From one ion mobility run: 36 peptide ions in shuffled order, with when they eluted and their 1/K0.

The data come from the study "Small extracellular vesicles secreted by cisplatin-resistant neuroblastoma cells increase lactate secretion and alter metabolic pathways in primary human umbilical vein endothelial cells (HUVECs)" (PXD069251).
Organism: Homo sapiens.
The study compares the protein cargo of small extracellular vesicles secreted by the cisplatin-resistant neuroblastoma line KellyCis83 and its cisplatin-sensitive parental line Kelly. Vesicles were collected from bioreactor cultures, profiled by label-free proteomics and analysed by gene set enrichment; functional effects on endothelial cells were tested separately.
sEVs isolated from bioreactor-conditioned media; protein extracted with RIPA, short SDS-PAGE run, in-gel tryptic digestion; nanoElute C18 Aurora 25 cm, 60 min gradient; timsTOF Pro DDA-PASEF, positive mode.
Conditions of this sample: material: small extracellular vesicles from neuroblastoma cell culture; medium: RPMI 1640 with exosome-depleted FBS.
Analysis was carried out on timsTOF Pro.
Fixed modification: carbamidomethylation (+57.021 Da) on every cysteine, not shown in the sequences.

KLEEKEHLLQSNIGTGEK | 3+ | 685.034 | 15.7 min | 0.900
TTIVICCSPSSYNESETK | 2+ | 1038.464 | 25.9 min | 1.151
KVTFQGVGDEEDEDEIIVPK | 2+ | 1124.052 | 33.2 min | 1.210
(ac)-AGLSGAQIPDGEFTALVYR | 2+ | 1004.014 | 54.2 min | 1.212
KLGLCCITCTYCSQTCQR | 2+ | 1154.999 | 26.7 min | 1.205
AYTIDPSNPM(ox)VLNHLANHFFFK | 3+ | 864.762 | 45.2 min | 0.994
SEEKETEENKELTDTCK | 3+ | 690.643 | 9.8 min | 0.906
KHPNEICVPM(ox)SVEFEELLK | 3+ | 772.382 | 39.3 min | 0.923
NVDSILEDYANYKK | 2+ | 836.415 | 33.3 min | 1.092
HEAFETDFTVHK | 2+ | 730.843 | 15.3 min | 0.999
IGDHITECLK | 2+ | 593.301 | 17.7 min | 0.909
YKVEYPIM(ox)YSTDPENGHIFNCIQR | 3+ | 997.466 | 34.8 min | 1.023
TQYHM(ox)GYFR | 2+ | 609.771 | 12.2 min | 0.914
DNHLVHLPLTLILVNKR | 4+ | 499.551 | 40.8 min | 0.817
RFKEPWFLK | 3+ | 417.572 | 27.6 min | 0.766
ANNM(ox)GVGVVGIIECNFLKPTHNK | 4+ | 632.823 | 42.4 min | 0.891
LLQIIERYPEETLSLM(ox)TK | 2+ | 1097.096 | 41.1 min | 1.273
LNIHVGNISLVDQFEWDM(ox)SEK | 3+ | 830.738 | 46.7 min | 0.962
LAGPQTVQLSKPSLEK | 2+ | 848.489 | 24.2 min | 1.152
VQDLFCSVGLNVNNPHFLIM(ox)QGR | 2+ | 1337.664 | 45.8 min | 1.341
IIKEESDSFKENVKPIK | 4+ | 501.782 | 17.1 min | 0.824
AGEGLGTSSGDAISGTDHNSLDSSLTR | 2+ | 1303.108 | 27.0 min | 1.273
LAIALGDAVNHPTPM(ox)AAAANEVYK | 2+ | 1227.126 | 33.1 min | 1.360
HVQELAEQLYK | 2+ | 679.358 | 22.3 min | 0.958
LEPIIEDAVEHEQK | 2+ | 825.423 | 29.7 min | 1.084
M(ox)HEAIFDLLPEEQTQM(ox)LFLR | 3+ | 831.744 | 51.3 min | 0.950
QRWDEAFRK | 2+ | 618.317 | 14.9 min | 0.925
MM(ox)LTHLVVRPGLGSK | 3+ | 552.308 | 25.3 min | 0.827
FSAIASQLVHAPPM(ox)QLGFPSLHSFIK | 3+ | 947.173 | 47.0 min | 1.163
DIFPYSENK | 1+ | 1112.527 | 27.9 min | 1.228
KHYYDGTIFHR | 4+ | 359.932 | 14.1 min | 0.717
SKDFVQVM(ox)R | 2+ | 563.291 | 12.7 min | 0.881
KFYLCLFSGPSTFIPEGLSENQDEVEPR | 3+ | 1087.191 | 52.7 min | 1.058
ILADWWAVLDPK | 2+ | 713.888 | 55.3 min | 1.000
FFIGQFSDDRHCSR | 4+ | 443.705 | 24.5 min | 0.760
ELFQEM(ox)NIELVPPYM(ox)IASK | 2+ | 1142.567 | 47.0 min | 1.256